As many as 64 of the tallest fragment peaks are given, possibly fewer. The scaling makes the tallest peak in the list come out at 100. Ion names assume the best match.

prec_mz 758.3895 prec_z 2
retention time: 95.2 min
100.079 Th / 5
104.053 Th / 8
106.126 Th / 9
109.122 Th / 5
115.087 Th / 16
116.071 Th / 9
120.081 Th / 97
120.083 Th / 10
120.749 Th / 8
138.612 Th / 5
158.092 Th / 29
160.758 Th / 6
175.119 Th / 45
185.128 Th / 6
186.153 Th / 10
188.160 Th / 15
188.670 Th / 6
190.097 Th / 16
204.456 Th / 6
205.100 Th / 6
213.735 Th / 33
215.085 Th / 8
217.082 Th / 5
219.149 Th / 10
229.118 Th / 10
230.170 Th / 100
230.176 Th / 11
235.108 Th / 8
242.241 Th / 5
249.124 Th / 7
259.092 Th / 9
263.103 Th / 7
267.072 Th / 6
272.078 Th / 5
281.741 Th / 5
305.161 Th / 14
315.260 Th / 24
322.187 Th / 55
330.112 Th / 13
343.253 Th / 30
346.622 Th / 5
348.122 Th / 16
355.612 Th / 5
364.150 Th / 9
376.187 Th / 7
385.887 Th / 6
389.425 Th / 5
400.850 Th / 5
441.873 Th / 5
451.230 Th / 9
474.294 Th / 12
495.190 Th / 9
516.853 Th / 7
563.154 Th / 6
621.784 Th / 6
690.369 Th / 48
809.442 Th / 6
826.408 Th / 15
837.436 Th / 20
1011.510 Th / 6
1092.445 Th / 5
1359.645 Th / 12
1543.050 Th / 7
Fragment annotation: {"230.170": "tag ion", "120.081": "F immonium", "322.187": "y2", "690.369": "b4", "175.119": "y1", "343.253": "b1", "158.092": "y1-NH3", "315.260": "a1", "837.436": "b5", "348.122": "int. MTD", "826.408": "y6", "305.161": "y2-NH3", "330.112": "int. MTD-H2O", "474.294": "b2", "229.118": "int. VE", "495.190": "int. MTDF", "451.230": "y3", "364.150": "int. TDF", "259.092": "int. EE", "104.053": "M immonium", "235.108": "int. DF-CO", "376.187": "int. FVE", "263.103": "int. DF", "809.442": "a5", "217.082": "int. TD"}
Proposed peptide: [TMT6plex]-LMTDFVEEFR [very high, 99%]
Error: +0.2 ppm | Share of listed intensity explained: 66% | Backbone bonds with an ion: 7 of 9 | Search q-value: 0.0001 | Organism: Drosophila melanogaster | Order taken from the database: T3-D4, V6-E7

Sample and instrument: In terms of species, the sample is from Drosophila melanogaster. iPOND (isolation of proteins on nascent DNA) coupled to TMT quantitative proteomics was used to identify replication fork-associated proteins in post-MZT Drosophila embryos and cultured S2 cells. EdU pulse-labelled samples were compared with thymidine chase controls across biological replicates multiplexed in one TMT experiment per system. Sample details: material: whole embryos; time: 3-5 h after egg laying (post-MZT); extract: iPOND streptavidin pull-down of EdU-labelled nascent chromatin; multiplexed conditions: EdU pulse and thymidine chase replicates. The protein sample was treated with trypsin for digestion. These are HCD spectra.